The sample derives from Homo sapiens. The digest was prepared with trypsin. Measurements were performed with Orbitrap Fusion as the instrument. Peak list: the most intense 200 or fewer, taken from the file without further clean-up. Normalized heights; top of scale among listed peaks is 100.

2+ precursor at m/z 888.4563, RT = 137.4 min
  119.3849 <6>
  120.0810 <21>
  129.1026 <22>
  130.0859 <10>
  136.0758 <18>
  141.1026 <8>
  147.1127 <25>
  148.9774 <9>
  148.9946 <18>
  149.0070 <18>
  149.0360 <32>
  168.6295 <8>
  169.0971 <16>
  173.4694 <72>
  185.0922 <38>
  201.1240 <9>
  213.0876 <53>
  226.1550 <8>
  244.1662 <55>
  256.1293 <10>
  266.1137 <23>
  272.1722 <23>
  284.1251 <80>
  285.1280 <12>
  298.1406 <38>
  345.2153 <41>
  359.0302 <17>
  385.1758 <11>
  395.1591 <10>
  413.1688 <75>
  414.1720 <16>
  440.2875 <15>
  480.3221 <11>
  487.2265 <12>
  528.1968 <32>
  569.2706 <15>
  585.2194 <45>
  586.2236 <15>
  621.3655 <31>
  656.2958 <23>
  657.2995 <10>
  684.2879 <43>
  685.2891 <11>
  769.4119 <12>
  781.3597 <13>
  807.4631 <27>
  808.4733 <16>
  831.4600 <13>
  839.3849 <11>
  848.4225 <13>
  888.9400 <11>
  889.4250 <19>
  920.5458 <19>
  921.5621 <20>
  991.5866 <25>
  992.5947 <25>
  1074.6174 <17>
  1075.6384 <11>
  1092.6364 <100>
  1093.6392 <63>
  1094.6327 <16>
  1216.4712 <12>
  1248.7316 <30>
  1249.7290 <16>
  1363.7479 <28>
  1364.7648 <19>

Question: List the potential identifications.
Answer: DPAEDGVTALSVYLTPK [99%]

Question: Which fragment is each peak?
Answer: 129.10 -> y1-18 | 130.09 -> y1-17 | 136.08 -> Imm-Y | 141.10 -> int PA-28 | 147.11 -> y1 | 169.10 -> int PA | 185.09 -> a2 | 201.12 -> int VT | 213.09 -> b2 | 226.16 -> y2-18 | 244.17 -> y2 | 256.13 -> a3 | 266.11 -> b3-18 | 284.13 -> b3 | 285.13 -> b3+i | 298.14 -> int PAE | 345.22 -> y3 | 385.18 -> a4 | 395.16 -> b4-18 | 413.17 -> b4 | 414.17 -> b4+i | 440.29 -> y4-18 | 528.20 -> b5 | 585.22 -> b6 | 586.22 -> b6+i | 621.37 -> y5 | 656.30 -> a7 | 657.30 -> a7+i | 684.29 -> b7 | 685.29 -> b7+i | 807.46 -> y7 | 808.47 -> y7+i | 920.55 -> y8 | 991.59 -> y9 | 992.59 -> y9+i | 1074.62 -> y10-18 | 1092.64 -> y10 | 1093.64 -> y10+i | 1248.73 -> y12 | 1249.73 -> y12+i | 1363.75 -> y13

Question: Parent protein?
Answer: SH3KBP1-binding protein 1 (SHKBP1, Q8TBC3), residues 371 to 387.

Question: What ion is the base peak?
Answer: m/z 1092.6364 represents y10, namely the last 10 residues (TALSVYLTPK), charge 1+.

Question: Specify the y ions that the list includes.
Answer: y1, y2, y3, y5, y7, y8, y9, y10, y12 and y13.